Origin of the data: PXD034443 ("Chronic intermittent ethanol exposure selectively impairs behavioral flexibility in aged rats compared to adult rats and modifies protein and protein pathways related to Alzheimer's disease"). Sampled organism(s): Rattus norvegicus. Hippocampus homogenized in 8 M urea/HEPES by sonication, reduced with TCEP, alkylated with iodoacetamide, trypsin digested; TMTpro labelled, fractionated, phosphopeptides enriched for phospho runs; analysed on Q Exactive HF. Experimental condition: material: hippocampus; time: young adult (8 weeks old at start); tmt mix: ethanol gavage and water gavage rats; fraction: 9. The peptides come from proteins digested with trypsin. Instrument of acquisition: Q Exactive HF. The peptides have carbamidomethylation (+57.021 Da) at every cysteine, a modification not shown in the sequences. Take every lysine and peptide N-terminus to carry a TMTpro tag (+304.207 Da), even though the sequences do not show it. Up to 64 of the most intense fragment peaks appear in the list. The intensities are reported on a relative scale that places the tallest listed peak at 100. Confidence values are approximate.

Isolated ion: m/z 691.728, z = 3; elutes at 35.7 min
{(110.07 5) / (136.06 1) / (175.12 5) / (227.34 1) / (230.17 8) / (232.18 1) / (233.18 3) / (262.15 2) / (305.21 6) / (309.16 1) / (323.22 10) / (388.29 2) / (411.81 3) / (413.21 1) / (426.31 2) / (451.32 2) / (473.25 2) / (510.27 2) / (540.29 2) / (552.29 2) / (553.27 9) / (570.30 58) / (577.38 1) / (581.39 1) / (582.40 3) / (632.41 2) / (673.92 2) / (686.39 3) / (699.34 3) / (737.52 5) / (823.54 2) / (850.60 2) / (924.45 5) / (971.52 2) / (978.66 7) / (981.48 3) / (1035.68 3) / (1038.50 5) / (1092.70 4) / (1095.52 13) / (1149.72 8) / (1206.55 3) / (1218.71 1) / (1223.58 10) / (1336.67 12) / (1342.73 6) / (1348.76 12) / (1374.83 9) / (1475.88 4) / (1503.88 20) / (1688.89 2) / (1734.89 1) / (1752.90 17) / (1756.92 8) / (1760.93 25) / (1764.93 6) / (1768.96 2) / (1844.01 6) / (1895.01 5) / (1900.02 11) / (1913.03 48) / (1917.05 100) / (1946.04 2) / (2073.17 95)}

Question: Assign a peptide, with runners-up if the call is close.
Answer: KLQGGGPQEPPNSR
Posterior probability: 99%

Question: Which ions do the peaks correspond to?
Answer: y1 +R 175.12, y2 +S 262.15, y4 +PN 473.25, y5 +P 570.30, y6 +E 699.34, y8 +PQ 924.45, y9 +G 981.48, y10 +G 1038.50, y11 +G 1095.52, y12 +Q 1223.58, y13 +L 1336.67, b1 +K 737.52, b2 +L 850.60, b3 +Q 978.66, b4 +G 1035.68, b5 +G 1092.70, b6 +G 1149.72, b8 +PQ 1374.83, b9 +E 1503.88, y5-18 552.29, y5-17 553.27, y12-17 1206.55, a9 1475.88, prec 2073.17, int(PPN) 309.16, tag ion 305.21

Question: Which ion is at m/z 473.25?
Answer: mz=473.25; ion=y4; description=the last 4 residues (PNSR), charge 1+